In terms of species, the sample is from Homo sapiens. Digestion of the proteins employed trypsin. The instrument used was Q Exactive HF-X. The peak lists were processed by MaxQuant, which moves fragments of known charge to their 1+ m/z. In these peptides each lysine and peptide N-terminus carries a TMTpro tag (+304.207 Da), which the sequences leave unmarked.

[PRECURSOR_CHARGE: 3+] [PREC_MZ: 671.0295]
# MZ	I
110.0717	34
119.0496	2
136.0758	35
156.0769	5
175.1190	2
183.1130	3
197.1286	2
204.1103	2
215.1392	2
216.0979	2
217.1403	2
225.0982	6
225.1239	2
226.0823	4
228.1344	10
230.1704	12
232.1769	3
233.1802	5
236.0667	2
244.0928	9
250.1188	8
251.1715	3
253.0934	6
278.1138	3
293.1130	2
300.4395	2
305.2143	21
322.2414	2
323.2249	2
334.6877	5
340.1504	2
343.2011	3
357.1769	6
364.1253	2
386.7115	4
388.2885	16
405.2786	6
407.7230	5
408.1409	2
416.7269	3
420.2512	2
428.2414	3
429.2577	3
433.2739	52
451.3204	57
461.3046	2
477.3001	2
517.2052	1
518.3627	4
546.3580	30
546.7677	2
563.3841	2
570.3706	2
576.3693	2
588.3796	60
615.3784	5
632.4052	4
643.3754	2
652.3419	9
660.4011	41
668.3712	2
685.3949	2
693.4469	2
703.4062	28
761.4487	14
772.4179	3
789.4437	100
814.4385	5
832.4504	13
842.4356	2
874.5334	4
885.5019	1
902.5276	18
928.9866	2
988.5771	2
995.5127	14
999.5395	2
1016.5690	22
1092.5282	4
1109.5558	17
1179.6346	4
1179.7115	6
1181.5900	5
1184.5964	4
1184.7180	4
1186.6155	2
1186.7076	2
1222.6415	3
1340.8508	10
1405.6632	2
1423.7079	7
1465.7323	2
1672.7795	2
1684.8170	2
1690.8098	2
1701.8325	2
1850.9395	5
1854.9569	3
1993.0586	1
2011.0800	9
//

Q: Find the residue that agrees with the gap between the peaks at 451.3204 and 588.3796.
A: The spacing of 137.0592 matches histidine (H), whose residue mass is 137.0589.

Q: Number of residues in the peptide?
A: A total of 11 residues.

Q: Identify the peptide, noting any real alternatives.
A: QLNEINYEDHK
Conf.: very high
Also possible: none close

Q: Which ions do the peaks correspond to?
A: 451.3204 (y1+); 588.3796 (y2+); 703.4062 (y3+); 832.4504 (y4+); 416.7269 (y4++); 995.5127 (y5+); 1109.5558 (y6+); 1222.6415 (y7+); 1465.7323 (y9+); 433.2739 (b1+); 546.3580 (b2+); 660.4011 (b3+); 789.4437 (b4+); 902.5276 (b5+); 1016.5690 (b6+); 1179.6346 (b7+); 1423.7079 (b9+); 570.3706 (y2-H2O+); 685.3949 (y3-H2O+); 343.2011 (y3-H2O++); 814.4385 (y4-H2O+); 407.7230 (y4-H2O++); 1092.5282 (y6-NH3+); 546.7677 (y6-NH3++); 643.3754 (b3-NH3+); 772.4179 (b4-NH3+); 885.5019 (b5-NH3+); 999.5395 (b6-NH3+); 405.2786 (a1+); 518.3627 (a2+); 632.4052 (a3+); 761.4487 (a4+); 874.5334 (a5+); 988.5771 (a6+); 2011.0800 (prec+); 216.0979 (int. NE-CO); 225.0982 (int. DH-CO); 226.0823 (int. NE-H2O); 228.1344 (int. LN); 244.0928 (int. NE); 250.1188 (int. NY-CO); 253.0934 (int. DH); 278.1138 (int. NY); 293.1130 (int. YE); 357.1769 (int. LNE); 408.1409 (int. YED); 110.0717 (imm H); 136.0758 (imm Y); 305.2143 (tag ion)

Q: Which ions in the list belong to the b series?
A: b1, b2, b3, b4, b5, b6, b7 and b9.